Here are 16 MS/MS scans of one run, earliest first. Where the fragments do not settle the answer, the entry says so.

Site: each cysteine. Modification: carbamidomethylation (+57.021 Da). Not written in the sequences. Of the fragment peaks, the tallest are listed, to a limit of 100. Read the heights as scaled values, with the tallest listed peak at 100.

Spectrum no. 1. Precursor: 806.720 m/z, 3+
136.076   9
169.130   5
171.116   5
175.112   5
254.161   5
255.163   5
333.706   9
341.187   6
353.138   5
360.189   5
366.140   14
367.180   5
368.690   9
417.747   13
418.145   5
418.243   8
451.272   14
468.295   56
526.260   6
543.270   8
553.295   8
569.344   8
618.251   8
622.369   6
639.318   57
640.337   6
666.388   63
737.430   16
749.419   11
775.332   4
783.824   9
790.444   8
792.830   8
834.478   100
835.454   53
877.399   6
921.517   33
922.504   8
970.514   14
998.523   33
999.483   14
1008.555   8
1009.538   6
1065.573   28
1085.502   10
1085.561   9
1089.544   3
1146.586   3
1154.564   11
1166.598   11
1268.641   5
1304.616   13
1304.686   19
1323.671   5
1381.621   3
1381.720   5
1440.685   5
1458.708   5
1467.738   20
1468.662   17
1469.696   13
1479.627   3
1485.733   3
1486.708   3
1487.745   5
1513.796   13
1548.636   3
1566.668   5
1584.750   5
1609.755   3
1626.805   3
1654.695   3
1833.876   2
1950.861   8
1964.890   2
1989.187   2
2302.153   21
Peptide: RPSPSNPVYSS[Phospho]TGSSPAPTPPVR
Match probability: 70%
Also possible: RPSPSNPVYS[Phospho]STGSSPAPTPPVR - 20%; RPSPSNPVYSST[Phospho]GSSPAPTPPVR - 10%
The fragments leave the site open.
Fragment annotation (first sequence): y8 = 834.48; y6 = 666.39; b6 = 639.32; y4 = 468.30; b8 = 835.45; y9 = 921.52; b9 = 998.52; y11 = 1065.57; y7 = 737.43; y4-NH3 = 451.27; a9 = 970.51; y8^2+ = 417.75; b11-H3PO4 = 1154.56; y12 = 1166.60; imm Y = 136.08; b7^2+ = 368.69; b15-H2O^2+ = 783.82; y6^2+ = 333.71; y10 = 1008.56; b15^2+ = 792.83; b10^2+ = 543.27; y5 = 569.34; b11-NH3^2+ = 618.25; b19 = 1950.86; b3 = 341.19; b15-H2O = 1566.67; b2 = 254.16; int(PVY) = 360.19; b14-H2O = 1479.63; y15-H3PO4 = 1485.73; b15-H3PO4 = 1486.71

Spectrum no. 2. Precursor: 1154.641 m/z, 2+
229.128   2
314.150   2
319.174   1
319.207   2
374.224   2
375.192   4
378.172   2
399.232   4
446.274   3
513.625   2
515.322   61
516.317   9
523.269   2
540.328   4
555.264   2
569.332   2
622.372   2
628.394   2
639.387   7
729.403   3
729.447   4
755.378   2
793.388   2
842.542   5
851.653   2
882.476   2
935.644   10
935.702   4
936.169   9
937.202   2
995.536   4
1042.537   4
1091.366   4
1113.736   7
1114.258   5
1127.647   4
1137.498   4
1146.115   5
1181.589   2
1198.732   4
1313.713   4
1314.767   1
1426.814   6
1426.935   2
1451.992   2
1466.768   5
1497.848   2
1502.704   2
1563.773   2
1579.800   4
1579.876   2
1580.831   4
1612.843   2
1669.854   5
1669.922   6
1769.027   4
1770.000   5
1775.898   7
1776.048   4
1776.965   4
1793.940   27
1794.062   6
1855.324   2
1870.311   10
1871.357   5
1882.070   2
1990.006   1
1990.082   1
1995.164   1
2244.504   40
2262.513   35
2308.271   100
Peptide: AANGIIVGDALDAGDIITIPVATK
Match probability: 99%
Also possible: none
Mods: none | Share of listed intensity explained: 50% | Bond coverage: 12 of 23 | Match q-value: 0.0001
Fragment annotation: precursor = 2308.27; y5 = 515.32; b19 = 1793.94; b7 = 639.39; y14 = 1426.81; y17 = 1669.92; y8 = 842.54; precursor-NH3^2+ = 1146.12; b16 = 1466.77; y13 = 1313.71; y11 = 1127.65; b19-NH3 = 1776.97; y7 = 729.45; b11 = 995.54; y15 = 1497.85; a3 = 229.13; b4 = 314.15; y6 = 628.39; b10 = 882.48; y19 = 1882.07; y20 = 1995.16; b21 = 1990.08

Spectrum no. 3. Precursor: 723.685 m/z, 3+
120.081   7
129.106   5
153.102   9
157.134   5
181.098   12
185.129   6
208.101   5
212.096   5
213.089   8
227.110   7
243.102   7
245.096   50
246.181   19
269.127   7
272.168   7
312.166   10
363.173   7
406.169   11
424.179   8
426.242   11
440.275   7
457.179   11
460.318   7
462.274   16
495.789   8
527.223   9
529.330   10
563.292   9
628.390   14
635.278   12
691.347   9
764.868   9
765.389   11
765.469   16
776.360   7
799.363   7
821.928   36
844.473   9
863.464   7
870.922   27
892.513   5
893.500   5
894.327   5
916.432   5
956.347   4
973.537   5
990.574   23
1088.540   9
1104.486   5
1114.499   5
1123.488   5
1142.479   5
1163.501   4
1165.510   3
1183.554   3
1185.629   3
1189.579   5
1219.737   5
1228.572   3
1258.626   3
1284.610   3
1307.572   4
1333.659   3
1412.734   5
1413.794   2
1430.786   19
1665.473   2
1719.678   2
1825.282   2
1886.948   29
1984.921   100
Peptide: LAPM[Oxidation]PDPNGATPQHVS[Phospho]TIVK
Match probability: 95%
Also possible: LAPM[Oxidation]PDPNGATPQHVST[Phospho]IVK - 5%
The fragments leave the site open.
Mods: oxidation on M4 and phosphorylation on S16 | Share of listed intensity explained: 59% | Bond coverage: 7 of 19 | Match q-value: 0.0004
Fragment annotation (first sequence): y18 = 1984.92; int(PM[Oxidation]) = 245.10; y16-H3PO4^2+ = 821.93; y18-H3PO4 = 1886.95; y16^2+ = 870.92; y9-H3PO4 = 990.57; y14-H3PO4 = 1430.79; y2 = 246.18; b5-CH4SO = 462.27; y7-H3PO4 = 765.47; y6-H3PO4 = 628.39; int(PM[Oxidation]PD) = 457.18; y5-H3PO4 = 529.33; y14^2+ = 764.87; y9 = 1088.54; int(PD) = 213.09; y9-H3PO4^2+ = 495.79; int(PNG) = 269.13; y4 = 460.32; b2 = 185.13; y10 = 1189.58; a2 = 157.13

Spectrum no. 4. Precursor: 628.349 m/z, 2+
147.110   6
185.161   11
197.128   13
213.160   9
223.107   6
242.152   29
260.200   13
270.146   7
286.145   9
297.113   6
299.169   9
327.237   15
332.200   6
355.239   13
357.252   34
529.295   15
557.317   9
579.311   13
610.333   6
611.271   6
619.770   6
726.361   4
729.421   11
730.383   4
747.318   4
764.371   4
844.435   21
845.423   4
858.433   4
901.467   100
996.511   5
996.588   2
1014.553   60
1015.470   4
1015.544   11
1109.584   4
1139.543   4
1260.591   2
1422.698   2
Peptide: AAVIGDTVGDPLK
Match probability: 99%
Also possible: none
Mods: none | Share of listed intensity explained: 68% | Bond coverage: 9 of 12 | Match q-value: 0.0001
Fragment annotation: y9 = 901.47; y10 = 1014.55; y3 = 357.25; b3 = 242.15; y8 = 844.44; y5 = 529.30; y2 = 260.20; b4 = 355.24; y7 = 729.42; y11^2+ = 557.32; int(VI) = 213.16; y1 = 147.11; b7-H2O = 610.33; b11 = 996.51; b12 = 1109.58

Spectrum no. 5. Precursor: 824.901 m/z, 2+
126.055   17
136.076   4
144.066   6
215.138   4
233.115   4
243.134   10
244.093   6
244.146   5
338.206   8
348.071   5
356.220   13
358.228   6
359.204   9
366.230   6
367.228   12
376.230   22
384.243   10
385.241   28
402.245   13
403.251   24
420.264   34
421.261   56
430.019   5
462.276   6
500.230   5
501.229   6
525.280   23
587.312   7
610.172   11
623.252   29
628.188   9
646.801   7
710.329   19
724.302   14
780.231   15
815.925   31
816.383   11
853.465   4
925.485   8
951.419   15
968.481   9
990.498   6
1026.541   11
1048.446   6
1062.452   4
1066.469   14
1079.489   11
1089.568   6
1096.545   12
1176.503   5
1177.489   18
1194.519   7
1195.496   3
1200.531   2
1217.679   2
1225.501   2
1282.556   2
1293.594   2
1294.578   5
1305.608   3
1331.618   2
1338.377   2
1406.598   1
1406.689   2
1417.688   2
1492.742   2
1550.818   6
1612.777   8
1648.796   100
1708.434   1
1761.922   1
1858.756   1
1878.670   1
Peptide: EILVQDGGLTPS[Phospho]PSR
Match probability: 95%
Also possible: none
Mods: phosphorylation on S12 | Share of listed intensity explained: 42% | Bond coverage: 8 of 14 | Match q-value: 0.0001
Fragment annotation: precursor = 1648.80; y5 = 623.25; y5-H3PO4 = 525.28; y11-NH3 = 1177.49; y9 = 951.42; y10 = 1066.47; y6 = 724.30; b3 = 356.22; y11-H3PO4 = 1096.55; precursor-NH3^2+ = 816.38; b10 = 1026.54; b2 = 243.13; y10-H3PO4 = 968.48; y3 = 359.20; b9 = 925.49; b3-H2O = 338.21; y11 = 1194.52; y10-H2O = 1048.45; y11-H2O = 1176.50; y9-H3PO4 = 853.47; a2 = 215.14; y12 = 1293.59; y13 = 1406.69

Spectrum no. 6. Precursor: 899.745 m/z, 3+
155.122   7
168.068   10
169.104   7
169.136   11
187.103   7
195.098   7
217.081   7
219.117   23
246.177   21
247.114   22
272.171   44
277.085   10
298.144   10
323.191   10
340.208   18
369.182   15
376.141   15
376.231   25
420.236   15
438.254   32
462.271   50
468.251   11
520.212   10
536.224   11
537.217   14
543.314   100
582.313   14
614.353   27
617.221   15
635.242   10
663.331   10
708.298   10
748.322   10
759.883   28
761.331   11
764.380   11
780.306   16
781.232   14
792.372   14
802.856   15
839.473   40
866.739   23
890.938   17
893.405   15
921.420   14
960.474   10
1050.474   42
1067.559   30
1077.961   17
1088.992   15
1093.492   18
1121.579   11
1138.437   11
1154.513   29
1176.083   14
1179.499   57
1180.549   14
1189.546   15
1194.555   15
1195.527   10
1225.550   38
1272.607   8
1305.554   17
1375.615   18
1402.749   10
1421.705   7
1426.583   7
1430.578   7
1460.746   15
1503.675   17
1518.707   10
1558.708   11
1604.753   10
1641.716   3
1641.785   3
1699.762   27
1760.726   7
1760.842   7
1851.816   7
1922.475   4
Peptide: AVISEYEEEEPVQTSS[Phospho]PQAPAEVK
Match probability: 75%
Also possible: AVISEYEEEEPVQTS[Phospho]SPQAPAEVK - 25%
The fragments leave the site open.
Fragment annotation (first sequence): y5 = 543.31; b10 = 1179.50; b9 = 1050.47; y8 = 839.47; y6 = 614.35; y2 = 246.18; y10 = 1093.49; b12 = 1375.62; y12-NH3 = 1305.55; b13 = 1503.68; y8^2+ = 420.24; y11 = 1194.56; b7 = 792.37; b8 = 921.42; a7 = 764.38; b6 = 663.33; y14 = 1518.71; b14 = 1604.75

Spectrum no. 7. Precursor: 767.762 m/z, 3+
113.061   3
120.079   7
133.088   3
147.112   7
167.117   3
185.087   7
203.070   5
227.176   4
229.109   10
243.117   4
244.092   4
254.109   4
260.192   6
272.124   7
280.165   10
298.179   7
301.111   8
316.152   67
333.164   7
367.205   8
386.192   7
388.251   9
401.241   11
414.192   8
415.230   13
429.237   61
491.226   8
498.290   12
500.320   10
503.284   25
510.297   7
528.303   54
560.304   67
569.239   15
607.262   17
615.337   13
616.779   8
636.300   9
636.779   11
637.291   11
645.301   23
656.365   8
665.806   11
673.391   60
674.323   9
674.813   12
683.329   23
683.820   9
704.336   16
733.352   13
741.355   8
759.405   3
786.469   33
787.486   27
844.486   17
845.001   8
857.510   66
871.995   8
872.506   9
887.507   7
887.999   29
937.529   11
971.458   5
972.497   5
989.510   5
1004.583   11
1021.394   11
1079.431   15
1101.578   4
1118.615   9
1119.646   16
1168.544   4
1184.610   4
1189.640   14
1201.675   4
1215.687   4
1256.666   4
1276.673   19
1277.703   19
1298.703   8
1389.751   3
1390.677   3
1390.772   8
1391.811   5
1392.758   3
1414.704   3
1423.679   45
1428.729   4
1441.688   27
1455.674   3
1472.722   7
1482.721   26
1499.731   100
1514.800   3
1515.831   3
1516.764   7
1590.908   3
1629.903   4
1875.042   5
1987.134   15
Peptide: SDIIVSPSILSANFAILGDQIK
Match probability: 99%
Also possible: none
Mods: none | Share of listed intensity explained: 44% | Bond coverage: 18 of 21 | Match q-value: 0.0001
Fragment annotation: y5 = 560.30; b3 = 316.15; y8 = 857.51; b4 = 429.24; y6 = 673.39; b5 = 528.30; y7 = 786.47; y4 = 503.28; y12 = 1276.67; y11 = 1189.64; b6 = 615.34; int(PSILS) = 498.29; y9 = 1004.58; a4 = 401.24; int(PSI-H2O) = 280.17; y10 = 1118.62; y3 = 388.25; y6-NH3 = 656.37; imm F = 120.08; y1 = 147.11; int(SPS) = 272.12; int(PSI) = 298.18; b5-H2O = 510.30; y17^2+ = 887.51; y2 = 260.19; b2 = 203.07; y10-NH3 = 1101.58; int(II) = 227.18; int(DQ) = 244.09; y13 = 1389.75; b15 = 1515.83

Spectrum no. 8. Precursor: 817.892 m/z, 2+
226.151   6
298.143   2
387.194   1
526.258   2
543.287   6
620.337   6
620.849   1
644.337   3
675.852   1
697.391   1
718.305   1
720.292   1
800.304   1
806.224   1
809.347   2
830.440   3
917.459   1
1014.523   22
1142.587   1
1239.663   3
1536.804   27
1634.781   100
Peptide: S[Phospho]VEPKPSSVTPPSSR
Match probability: 90%
Also possible: none
Mods: phosphorylation on S1 | Share of listed intensity explained: 77% | Bond coverage: 6 of 14 | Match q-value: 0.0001
Fragment annotation: precursor = 1634.78; y10 = 1014.52; y12^2+ = 620.34; y5 = 543.29; y12 = 1239.66; y6 = 644.34; y8 = 830.44; b3-H3PO4 = 298.14; y5-NH3 = 526.26; y9 = 917.46; y13-H2O^2+ = 675.85; b6 = 718.31

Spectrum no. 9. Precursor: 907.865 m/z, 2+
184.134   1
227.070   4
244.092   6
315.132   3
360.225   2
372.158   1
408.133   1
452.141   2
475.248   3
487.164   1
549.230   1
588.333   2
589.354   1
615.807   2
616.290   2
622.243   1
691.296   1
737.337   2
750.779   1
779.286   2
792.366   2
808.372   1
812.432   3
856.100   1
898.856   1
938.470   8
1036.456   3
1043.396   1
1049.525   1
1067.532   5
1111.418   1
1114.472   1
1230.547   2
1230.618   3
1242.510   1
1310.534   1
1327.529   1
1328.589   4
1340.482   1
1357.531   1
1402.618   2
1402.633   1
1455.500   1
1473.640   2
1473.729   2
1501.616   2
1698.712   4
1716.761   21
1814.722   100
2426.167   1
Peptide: DQAGDYEGS[Phospho]SHLDNVK
Match probability: 90%
Also possible: DQAGDYEGSS[Phospho]HLDNVK - 5%
The fragments leave the site open.
Mods: phosphorylation on S9 | Share of listed intensity explained: 71% | Bond coverage: 8 of 15 | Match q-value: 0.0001
Fragment annotation (first sequence): precursor = 1814.72; y9-H3PO4 = 938.47; b2 = 244.09; y10-H3PO4 = 1067.53; b2-NH3 = 227.07; b3 = 315.13; y7 = 812.43; y4 = 475.25; y9 = 1036.46; y14-H3PO4^2+ = 737.34; y13-H3PO4 = 1402.62; y14-H3PO4 = 1473.64; y3 = 360.23; y5 = 588.33; b7 = 779.29; precursor-H2O^2+ = 898.86; b4 = 372.16; b12-H3PO4 = 1242.51; y11-H2O = 1310.53; b12 = 1340.48; b13-H3PO4 = 1357.53; b13 = 1455.50

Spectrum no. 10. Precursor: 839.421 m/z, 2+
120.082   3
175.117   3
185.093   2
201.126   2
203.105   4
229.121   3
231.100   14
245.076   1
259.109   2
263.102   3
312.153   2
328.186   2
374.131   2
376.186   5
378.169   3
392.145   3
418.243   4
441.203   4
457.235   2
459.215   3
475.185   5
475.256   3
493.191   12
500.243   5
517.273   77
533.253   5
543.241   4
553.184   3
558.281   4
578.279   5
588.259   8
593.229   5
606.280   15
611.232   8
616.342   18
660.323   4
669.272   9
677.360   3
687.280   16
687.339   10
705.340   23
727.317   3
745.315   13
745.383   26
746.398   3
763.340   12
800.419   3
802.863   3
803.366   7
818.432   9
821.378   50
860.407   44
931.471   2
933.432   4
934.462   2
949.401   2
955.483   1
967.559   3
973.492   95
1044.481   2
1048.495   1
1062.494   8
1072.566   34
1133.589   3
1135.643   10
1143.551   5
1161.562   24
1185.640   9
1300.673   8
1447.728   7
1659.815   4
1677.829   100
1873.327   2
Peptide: TEFDLVLDEVPSSAR
Match probability: 99%
Also possible: none
Mods: none | Share of listed intensity explained: 74% | Bond coverage: 10 of 14 | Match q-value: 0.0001
Fragment annotation: precursor = 1677.83; y9 = 973.49; y5 = 517.27; y8 = 860.41; y10 = 1072.57; y7 = 745.38; b10 = 1161.56; b6 = 705.34; y6 = 616.34; b5 = 606.28; b2 = 231.10; b4 = 493.19; b6-H2O = 687.34; b7 = 818.43; y11 = 1185.64; b9 = 1062.49; y12 = 1300.67; b5-H2O = 588.26; y13 = 1447.73; b4-H2O = 475.19; a5 = 578.28; b10-H2O = 1143.55; y5-NH3 = 500.24; int(FDL) = 376.19; a2 = 203.11; int(FD) = 263.10; b3 = 378.17; b7-H2O = 800.42; imm F = 120.08; int(EFD) = 392.15; y1 = 175.12; int(FDLV) = 475.26; b9-H2O = 1044.48; int(EFD-H2O) = 374.13; int(DLV) = 328.19; int(PS) = 185.09; y9-H2O = 955.48; int(DE) = 245.08

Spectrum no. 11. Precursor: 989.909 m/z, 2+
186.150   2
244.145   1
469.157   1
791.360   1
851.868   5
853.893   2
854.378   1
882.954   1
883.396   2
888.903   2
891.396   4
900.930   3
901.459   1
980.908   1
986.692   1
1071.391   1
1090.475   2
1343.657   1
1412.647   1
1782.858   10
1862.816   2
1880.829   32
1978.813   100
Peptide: SRPSGGFSDQAPRS[Phospho]PVS[Phospho]S
Match probability: 60%
Also possible: SRPSGGFSDQAPRS[Phospho]PVSS[Phospho] - 25%
The fragments leave the site open.
Fragment annotation (first sequence): precursor = 1978.81; b9 = 891.40; b11 = 1090.48; b16^2+ = 853.89; b14-H3PO4 = 1412.65; precursor-H2O^2+ = 980.91; b2 = 244.15; y7-H3PO4 = 791.36; y9-NH3 = 1071.39; b13 = 1343.66

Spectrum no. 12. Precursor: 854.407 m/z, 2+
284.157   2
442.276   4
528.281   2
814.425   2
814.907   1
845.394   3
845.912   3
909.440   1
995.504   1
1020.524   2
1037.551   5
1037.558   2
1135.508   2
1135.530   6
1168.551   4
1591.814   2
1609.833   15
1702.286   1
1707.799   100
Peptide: STLVGDPEGSRS[Phospho]PVAR
Match probability: 50%
Also possible: STLVGDPEGS[Phospho]RSPVAR - 10%
The fragments leave the site open.
Fragment annotation (first sequence): precursor = 1707.80; y10 = 1135.53; y10-H3PO4 = 1037.55; y4 = 442.28; b12-H3PO4 = 1168.55; precursor-H2O^2+ = 845.39; b3-H2O = 284.16; y8 = 909.44

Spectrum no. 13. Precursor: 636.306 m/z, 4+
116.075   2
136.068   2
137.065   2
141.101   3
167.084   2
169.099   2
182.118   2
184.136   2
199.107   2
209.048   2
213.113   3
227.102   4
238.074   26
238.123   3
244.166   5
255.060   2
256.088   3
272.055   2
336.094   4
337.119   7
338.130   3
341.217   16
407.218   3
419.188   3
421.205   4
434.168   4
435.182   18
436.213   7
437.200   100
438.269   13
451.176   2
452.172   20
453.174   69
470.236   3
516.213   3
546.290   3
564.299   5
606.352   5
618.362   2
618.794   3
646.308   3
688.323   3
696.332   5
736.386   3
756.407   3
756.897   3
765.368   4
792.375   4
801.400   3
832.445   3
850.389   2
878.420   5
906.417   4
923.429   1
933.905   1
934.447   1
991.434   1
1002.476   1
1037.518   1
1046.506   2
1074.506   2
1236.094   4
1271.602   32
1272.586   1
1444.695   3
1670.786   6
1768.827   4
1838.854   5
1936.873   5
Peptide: APS[Phospho]PERSPEPERAPEPEPAPPPK
Match probability: 80%
Also possible: APSPERS[Phospho]PEPERAPEPEPAPPPK - 10%
The fragments leave the site open.
Fragment annotation (first sequence): precursor^2+ = 1271.60; y3 = 341.22; y4 = 438.27; y2 = 244.17; b17 = 1936.87; y6 = 606.35; b17-H3PO4 = 1838.85; y22^2+ = 1236.09; b3 = 336.09; b3-H3PO4 = 238.12; y20^3+ = 736.39; y14^2+ = 756.41; a2 = 141.10; b9^2+ = 516.21; y8 = 832.45; y19-H2O^2+ = 1046.51; b2 = 169.10

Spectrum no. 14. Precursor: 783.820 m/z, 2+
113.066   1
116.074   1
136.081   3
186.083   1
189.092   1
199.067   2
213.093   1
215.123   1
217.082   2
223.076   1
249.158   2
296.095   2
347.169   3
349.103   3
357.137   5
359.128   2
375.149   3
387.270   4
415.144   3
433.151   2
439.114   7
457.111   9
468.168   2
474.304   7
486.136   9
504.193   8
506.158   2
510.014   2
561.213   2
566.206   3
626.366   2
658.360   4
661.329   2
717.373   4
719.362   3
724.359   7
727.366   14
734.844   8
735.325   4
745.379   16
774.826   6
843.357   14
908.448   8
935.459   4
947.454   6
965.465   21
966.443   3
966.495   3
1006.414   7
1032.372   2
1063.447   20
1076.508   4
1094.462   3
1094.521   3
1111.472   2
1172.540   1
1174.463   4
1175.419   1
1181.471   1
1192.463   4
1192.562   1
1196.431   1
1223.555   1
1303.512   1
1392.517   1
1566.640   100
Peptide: ASSEEGYSS[Phospho]DSVLR
Match probability: 85%
Also possible: ASSEEGYS[Phospho]SDSVLR - 10%
The fragments leave the site open.
Mods: phosphorylation on S9 | Share of listed intensity explained: 32% | Bond coverage: 7 of 13
Fragment annotation (first sequence): y9-H3PO4 = 965.47; y9 = 1063.45; y7-H3PO4 = 745.38; y7 = 843.36; b5 = 504.19; y8-H3PO4 = 908.45; y4 = 474.30; y8 = 1006.41; b4-H2O = 357.14; y3 = 387.27; y10-H2O = 1174.46; b4 = 375.15; b6 = 561.21; y11-H2O = 1303.51; y11-H3PO4 = 1223.56; b13 = 1392.52

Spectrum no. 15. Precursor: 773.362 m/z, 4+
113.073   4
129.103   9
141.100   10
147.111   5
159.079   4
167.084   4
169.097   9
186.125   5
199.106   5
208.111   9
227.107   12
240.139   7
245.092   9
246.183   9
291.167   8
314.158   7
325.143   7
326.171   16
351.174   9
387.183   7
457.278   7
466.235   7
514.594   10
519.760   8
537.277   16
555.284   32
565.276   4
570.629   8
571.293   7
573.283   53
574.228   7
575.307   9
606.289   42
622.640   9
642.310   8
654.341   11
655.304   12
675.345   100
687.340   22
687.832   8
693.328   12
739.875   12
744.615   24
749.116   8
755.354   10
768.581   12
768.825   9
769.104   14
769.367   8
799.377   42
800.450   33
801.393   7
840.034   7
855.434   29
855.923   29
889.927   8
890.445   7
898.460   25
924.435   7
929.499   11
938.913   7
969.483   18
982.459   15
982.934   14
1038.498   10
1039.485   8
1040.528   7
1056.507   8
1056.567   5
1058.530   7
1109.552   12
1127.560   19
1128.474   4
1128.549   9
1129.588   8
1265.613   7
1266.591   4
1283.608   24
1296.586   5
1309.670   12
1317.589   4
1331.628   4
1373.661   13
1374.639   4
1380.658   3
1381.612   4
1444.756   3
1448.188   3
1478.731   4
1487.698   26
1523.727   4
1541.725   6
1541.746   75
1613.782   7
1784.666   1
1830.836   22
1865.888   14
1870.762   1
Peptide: KEESVPEVASASS[Phospho]PAPAPM[Oxidation]AEEPKAEEVK
Match probability: 95%
Also possible: none
Mods: phosphorylation on S13 and oxidation on M19 | Share of listed intensity explained: 51% | Bond coverage: 18 of 28 | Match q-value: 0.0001
Fragment annotation: y14 = 1541.75; b5 = 573.28; b7 = 799.38; y7 = 800.45; b5-H2O = 555.28; y16^2+ = 855.43; b8 = 898.46; b13-H3PO4 = 1283.61; y12^2+ = 687.34; b11 = 1127.56; b9 = 969.48; int(VPE) = 326.17; precursor-NH3^4+ = 769.10; y18-H3PO4 = 1865.89; y12 = 1373.66; b11-H2O = 1109.55; y18^3+ = 655.30; y12-CH4SO = 1309.67; y8 = 929.50; y14^3+ = 514.59; b10-H2O = 1038.50; y1-H2O = 129.10; int(PA) = 169.10; y2 = 246.18; y5 = 575.31; b10-H2O^2+ = 519.76; b10 = 1056.51; y10 = 1129.59; y17-H3PO4^2+ = 889.93; y16^3+ = 570.63; b13-H3PO4^2+ = 642.31; b10-NH3 = 1039.49; b3 = 387.18; y17^2+ = 938.91; y9-H2O = 1040.53; y9 = 1058.53; y1 = 147.11; b13 = 1381.61; y14-H2O = 1523.73; b14-H3PO4 = 1380.66

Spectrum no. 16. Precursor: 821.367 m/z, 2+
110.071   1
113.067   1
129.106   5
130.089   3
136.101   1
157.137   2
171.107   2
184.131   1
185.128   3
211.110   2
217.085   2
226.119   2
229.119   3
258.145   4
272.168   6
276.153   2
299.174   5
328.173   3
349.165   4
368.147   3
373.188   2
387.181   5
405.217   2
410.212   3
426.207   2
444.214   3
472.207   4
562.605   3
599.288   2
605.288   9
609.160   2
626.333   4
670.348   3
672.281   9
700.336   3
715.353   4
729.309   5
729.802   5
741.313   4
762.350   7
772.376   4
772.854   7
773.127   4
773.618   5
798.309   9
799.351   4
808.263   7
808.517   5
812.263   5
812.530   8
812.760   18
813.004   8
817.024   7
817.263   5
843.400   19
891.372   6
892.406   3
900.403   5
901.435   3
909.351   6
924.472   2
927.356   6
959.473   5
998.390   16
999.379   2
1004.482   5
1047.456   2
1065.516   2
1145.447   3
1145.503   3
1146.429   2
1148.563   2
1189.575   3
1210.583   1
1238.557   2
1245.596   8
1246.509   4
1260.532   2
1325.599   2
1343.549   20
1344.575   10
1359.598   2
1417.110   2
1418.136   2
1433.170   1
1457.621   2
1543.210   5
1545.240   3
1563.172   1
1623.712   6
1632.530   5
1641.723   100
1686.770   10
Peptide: AINPTFAEGSQSS[Phospho]PR
Match probability: 75%
Also possible: AINPTFAEGSQS[Phospho]SPR - 10%; AINPTFAEGS[Phospho]QSSPR - 10%
The fragments leave the site open.
Fragment annotation (first sequence): precursor = 1641.72; y12 = 1343.55; y9 = 998.39; y12^2+ = 672.28; y7 = 798.31; y12-H3PO4 = 1245.60; y8-H2O = 909.35; y8 = 927.36; y2 = 272.17; b3 = 299.17; y9-H3PO4 = 900.40; y13^2+ = 729.31; precursor-H3PO4^2+ = 772.38; b6-H2O = 626.33; y11 = 1246.51; y10 = 1145.45; y7-H3PO4 = 700.34; b2 = 185.13; b9 = 901.44; y13 = 1457.62

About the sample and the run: The study looks for phosphoproteins that act downstream of SnRK2 protein kinases in abscisic acid (ABA) signalling in the moss Physcomitrella patens. Phosphoproteomes of a SnRK2 quadruple knockout mutant were measured by label-free LC-MS/MS, presumably alongside wild type. Phosphopeptide analysis by LC-MS/MS on a TripleTOF 5600; identification with Mascot and label-free quantification with Skyline. Sample details: organism: Physcomitrella patens. Protease used: trypsin. The mass spectrometer was TripleTOF 5600.